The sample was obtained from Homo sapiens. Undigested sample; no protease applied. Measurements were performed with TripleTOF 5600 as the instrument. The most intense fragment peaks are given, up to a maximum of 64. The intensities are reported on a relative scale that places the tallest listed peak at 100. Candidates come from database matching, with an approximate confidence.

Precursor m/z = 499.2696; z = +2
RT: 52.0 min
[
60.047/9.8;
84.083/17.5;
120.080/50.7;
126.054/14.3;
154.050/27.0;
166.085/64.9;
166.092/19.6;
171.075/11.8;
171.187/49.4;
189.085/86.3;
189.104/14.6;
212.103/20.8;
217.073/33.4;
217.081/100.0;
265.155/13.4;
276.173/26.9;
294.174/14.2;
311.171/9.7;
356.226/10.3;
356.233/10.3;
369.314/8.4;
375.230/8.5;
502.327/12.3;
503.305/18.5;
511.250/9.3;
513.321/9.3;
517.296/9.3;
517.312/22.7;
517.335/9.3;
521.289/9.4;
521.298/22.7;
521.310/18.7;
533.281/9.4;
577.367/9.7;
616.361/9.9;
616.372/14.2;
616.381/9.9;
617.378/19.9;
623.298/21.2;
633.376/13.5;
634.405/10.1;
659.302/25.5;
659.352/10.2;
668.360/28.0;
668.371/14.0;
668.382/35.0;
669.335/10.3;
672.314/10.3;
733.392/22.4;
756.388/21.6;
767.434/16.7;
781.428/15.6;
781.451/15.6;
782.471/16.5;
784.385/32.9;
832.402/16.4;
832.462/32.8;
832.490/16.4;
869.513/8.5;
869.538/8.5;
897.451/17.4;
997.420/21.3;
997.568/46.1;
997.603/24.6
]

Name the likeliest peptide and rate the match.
{"SEIFKGAVF": "secure, 99%"}

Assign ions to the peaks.
Imm-S = 60.05 | Imm-K-NH3 = 84.08 | Imm-F = 120.08 | y1 = 166.09 | a2 = 189.09 | b2 = 217.08 | y2 = 265.16 | b5-H2O 2+ = 294.17 | internal-KGAV = 356.23 | y5 = 521.31 | y6 = 668.38 | b7 = 733.39 | y7 = 781.45 | b8 = 832.46

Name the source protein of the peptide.
Protein CFAP20DC (CFAP20DC, Q6ZVT6), residues 19 to 27.

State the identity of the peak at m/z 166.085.
Peak at m/z 166.085, assigned y1: the last residue (F), charge 1+.

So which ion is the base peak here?
The signal at m/z 217.081 corresponds to b2, namely the first 2 residues (SE), charge 1+.